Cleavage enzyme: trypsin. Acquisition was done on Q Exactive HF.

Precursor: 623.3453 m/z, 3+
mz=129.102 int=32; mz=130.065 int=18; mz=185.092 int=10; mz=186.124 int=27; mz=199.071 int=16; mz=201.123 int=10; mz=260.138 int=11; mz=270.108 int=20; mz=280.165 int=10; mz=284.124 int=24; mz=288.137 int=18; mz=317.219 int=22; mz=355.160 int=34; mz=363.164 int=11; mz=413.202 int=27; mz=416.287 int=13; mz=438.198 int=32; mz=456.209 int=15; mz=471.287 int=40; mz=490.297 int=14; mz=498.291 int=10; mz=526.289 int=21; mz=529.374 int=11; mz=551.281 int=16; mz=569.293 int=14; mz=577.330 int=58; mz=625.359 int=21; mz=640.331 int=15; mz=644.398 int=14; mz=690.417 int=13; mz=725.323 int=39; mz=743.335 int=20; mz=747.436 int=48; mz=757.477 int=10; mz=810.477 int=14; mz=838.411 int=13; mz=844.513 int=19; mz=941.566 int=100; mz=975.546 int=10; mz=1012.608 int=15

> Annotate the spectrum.
y3 at 317.219, y4 at 416.287, y5 at 529.374, y6 at 644.398, y7 at 757.477, y8 at 844.513, y9 at 941.566, y9 2+ at 471.287, y10 at 1012.608, b2 at 288.137, b7 at 743.335, y10-NH3 2+ at 498.291, b7-H2O at 725.323, b8-H2O at 838.411, a2 at 260.138, internal PS at 185.092, internal GK at 186.124, internal SL at 201.123, internal PGE at 284.124, internal PGEA at 355.160, internal PSLD at 413.202, internal PGEAT at 456.209, internal PSLDL at 526.289, internal PGEATL at 569.293, internal PSLDLV at 625.359

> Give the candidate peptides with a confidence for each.
WTPGEATLAPSLDLVGKI
Match confidence: confident
Also possible: n/a

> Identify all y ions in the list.
y3, y4, y5, y6, y7, y8, y9 and y10.

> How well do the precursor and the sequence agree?
Error +2.7 ppm vs. calculated m/z 623.3436.